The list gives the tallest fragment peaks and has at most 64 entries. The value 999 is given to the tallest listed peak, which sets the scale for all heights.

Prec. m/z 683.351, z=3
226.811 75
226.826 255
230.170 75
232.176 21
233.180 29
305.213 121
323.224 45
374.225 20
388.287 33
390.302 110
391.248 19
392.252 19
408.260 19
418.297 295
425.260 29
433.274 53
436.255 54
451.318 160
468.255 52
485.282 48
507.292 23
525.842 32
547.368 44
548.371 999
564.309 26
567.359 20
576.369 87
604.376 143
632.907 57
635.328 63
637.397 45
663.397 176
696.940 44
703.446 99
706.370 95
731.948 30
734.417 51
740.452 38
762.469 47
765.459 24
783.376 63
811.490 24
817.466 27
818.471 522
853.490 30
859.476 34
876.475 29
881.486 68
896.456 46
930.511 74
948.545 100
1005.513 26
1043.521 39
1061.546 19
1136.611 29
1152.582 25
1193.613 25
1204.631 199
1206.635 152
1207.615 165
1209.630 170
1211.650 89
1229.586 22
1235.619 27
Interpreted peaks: 425.260 (y3 +HLR), 783.376 (y6 +END), 896.456 (y7 +I), 1043.521 (y8 +F), 1229.586 (y10 +GE), 433.274 (b1 +[TMTpro]-Q), 635.328 (b3 +SD), 706.370 (b4 +A), 876.475 (b6 +LG), 1005.513 (b7 +E), 1152.582 (b8 +F), 305.213 (cleaved tag)
Potential peptides: {"[TMTpro]-QSDALGEFIENDHLR": 0.90}
Mods: a TMTpro tag on the N-terminus | Backbone bonds with an ion: 9 of 14
Likely also present: [TMTpro]-MAGLGFPGGVR, charge 2, m/z 683.39; its peaks: 485.282 (y5), 507.292 (b2), 564.309 (b3), 734.417 (b5), 859.476 (y9), 881.486 (b6), 930.511 (y10)

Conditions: The peptides result from digestion with trypsin. Data were collected on Orbitrap Fusion Lumos.